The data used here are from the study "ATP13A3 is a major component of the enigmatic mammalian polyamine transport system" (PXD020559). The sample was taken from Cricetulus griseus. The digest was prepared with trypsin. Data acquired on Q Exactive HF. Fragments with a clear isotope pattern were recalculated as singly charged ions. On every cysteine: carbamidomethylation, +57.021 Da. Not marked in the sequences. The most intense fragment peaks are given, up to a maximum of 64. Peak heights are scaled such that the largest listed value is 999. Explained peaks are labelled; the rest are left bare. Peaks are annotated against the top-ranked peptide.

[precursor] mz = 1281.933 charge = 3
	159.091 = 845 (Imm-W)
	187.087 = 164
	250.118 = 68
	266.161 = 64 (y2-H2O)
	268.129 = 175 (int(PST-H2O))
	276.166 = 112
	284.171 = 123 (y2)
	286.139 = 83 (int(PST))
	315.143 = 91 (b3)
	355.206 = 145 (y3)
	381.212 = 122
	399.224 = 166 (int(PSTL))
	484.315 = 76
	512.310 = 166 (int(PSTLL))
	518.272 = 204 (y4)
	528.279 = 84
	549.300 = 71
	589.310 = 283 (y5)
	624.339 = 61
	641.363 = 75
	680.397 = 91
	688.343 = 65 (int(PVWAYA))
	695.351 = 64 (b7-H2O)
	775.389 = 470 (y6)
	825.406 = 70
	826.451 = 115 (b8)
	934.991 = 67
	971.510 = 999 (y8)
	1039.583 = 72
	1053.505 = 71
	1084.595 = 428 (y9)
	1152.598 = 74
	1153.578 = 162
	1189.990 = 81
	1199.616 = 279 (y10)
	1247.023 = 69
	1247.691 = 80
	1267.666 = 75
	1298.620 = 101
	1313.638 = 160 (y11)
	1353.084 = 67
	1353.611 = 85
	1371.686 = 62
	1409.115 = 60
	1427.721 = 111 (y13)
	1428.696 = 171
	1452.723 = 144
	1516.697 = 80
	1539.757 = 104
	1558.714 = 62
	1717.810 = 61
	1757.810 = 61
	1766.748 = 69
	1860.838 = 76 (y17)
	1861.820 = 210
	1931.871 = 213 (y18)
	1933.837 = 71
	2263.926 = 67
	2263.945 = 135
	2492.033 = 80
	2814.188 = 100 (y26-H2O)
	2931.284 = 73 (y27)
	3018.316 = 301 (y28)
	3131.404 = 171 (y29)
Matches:
1. GAWPSTLLSVQNVIDCGNAGSCEGGNDLPVWAYAHK, fairly high
Modifications: only the fixed ones; Backbone bonds with an ion: 16 of 35; Protein match: Cathepsin Z (ctsz, Q9EPP7); Taxon: Cricetulus griseus; Measured neutral mass: 3842.777 Da